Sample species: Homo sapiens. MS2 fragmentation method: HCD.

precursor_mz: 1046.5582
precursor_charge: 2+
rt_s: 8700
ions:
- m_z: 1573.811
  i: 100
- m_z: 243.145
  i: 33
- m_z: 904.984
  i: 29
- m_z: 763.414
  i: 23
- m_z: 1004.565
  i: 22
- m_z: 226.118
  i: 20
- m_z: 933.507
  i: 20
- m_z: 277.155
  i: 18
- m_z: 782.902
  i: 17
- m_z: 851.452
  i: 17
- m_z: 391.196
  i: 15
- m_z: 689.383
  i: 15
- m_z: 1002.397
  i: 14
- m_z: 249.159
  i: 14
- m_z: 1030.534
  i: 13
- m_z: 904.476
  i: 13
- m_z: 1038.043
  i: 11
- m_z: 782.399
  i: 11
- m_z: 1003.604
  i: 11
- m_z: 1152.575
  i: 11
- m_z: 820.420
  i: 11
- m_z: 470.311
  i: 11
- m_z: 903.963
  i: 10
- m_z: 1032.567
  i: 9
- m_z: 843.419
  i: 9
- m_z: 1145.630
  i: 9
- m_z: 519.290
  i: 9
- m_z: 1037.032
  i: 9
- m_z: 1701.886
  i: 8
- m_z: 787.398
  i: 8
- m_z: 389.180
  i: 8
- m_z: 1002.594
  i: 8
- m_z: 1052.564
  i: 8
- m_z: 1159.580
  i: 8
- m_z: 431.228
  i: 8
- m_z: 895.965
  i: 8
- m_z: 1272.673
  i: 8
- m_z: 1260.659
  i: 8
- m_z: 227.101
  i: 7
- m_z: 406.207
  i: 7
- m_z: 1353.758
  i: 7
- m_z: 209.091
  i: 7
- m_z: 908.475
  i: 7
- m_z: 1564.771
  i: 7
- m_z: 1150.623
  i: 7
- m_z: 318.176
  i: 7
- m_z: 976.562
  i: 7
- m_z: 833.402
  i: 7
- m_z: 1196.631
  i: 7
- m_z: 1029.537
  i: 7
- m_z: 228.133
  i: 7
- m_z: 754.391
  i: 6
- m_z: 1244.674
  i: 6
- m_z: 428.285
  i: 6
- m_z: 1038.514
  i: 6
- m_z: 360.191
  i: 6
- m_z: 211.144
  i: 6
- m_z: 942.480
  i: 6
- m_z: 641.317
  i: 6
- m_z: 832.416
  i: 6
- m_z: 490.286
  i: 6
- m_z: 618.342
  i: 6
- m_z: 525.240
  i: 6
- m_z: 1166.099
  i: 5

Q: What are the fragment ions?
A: y4 (490.286); y5 +Q (618.342); y6 +A (689.383); y7 +M (820.420); y8 +L (933.507); y9 +V (1032.567); y14 (1573.811); y14²⁺ (787.398); y15 +K (1701.886); y15²⁺ (851.452); y16²⁺ +N (908.475); b2 +IY (277.155); b3 +N (391.196); b4 +K (519.290); b7 +PTD (832.416); b10 +DIV (1159.580); b11 +L (1272.673); b15-H2O²⁺ (843.419); a2 (249.159); precursor-NH3²⁺ (1038.043); int. NK (243.145); int. YNK (406.207)

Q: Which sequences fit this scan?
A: IYNKPTDDIVLMAQTLEK
Match probability: 99%

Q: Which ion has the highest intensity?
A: The annotation at m/z 1573.811 is y14, which stands for the last 14 residues (PTDDIVLMAQTLEK), charge 1+.